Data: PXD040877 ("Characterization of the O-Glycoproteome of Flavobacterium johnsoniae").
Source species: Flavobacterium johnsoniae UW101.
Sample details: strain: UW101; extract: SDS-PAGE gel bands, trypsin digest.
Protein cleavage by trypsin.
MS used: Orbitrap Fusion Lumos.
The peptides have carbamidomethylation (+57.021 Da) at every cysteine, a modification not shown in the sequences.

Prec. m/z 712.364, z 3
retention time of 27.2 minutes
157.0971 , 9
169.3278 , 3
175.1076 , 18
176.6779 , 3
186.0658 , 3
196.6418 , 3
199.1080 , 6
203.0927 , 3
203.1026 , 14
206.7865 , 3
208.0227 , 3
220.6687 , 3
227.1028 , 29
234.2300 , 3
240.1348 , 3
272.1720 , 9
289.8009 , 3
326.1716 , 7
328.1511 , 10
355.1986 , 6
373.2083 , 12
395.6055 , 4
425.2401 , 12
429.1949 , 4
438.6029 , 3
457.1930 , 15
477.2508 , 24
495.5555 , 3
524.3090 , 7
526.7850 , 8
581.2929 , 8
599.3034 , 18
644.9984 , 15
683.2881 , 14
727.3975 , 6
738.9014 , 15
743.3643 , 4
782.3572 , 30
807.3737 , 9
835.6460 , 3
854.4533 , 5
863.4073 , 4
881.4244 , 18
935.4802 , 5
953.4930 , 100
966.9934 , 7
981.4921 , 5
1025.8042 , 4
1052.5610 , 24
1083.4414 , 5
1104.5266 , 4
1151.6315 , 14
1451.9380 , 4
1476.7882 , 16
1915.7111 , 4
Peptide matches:
1) TTPETEPEVVVPEKPEPEK: 0.99
Modified residues: none; Calculated mass: 2134.0681 Da; Cleavages seen: 9 of 18; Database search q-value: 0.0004; Protein match: Hypothetical lipoprotein (Fjoh_1698, A5FJ83); Species: Flavobacterium johnsoniae; Precursor neutral mass: 2134.070 Da; Order not shown by the fragments: P3-E4, T5-E6, P7-V9, P12-E13, P15-E16, P17-K19
Peak assignments: 373.2083 (y3 +PEK) | 599.3034 (y5 +PE) | 727.3975 (y6 +K) | 953.4930 (y8 +PE) | 477.2508 (y8^2) | 1052.5610 (y9 +V) | 526.7850 (y9^2) | 1151.6315 (y10 +V) | 1476.7882 (y13 +PEV) | 738.9014 (y13^2) | 966.9934 (y17^2) | 644.9984 (y17^3) | 203.1026 (b2 +TT) | 429.1949 (b4 +PE) | 355.1986 (y3-18) | 581.2929 (y5-18) | 935.4802 (y8-18) | 175.1076 (a2) | 199.1080 (internal TP) | 227.1028 (internal PE) | 326.1716 (internal PEV) | 328.1511 (internal TPE) | 425.2401 (internal PEVV) | 457.1930 (internal PETE) | 524.3090 (internal PEVVV) | 683.2881 (internal PETEPE)